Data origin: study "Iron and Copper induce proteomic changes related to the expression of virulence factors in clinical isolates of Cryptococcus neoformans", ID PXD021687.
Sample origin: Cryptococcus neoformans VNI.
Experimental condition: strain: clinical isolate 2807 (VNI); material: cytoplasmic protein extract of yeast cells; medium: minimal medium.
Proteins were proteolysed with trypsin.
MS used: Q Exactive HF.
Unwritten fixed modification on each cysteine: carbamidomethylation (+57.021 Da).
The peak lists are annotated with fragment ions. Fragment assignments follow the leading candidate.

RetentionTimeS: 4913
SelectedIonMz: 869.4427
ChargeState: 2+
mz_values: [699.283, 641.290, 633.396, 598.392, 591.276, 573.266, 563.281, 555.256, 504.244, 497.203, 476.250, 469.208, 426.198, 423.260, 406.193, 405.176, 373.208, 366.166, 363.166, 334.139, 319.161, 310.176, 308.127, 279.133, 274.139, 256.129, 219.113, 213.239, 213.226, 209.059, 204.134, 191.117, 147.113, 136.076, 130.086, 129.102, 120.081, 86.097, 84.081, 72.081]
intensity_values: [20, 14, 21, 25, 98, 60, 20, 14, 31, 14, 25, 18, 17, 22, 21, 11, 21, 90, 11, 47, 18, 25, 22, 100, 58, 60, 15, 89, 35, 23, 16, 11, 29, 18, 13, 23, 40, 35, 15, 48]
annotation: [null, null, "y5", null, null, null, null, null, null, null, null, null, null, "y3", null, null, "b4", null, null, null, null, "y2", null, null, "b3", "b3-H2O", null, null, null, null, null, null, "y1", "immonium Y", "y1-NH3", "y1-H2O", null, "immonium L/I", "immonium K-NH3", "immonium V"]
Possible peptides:
1. SSVVDDM[Oxidation]VAANPILYK [0.90]
PTMs: oxidation on M7; Theoretical neutral mass: 1736.8655 Da; Mass error: +3.1 ppm; Share of listed intensity explained: 30%; Bonds covered: 6 of 15; Measured neutral mass: 1736.871 Da; Residues whose order the peaks leave open: S1-V3, D5-N11, P12-I13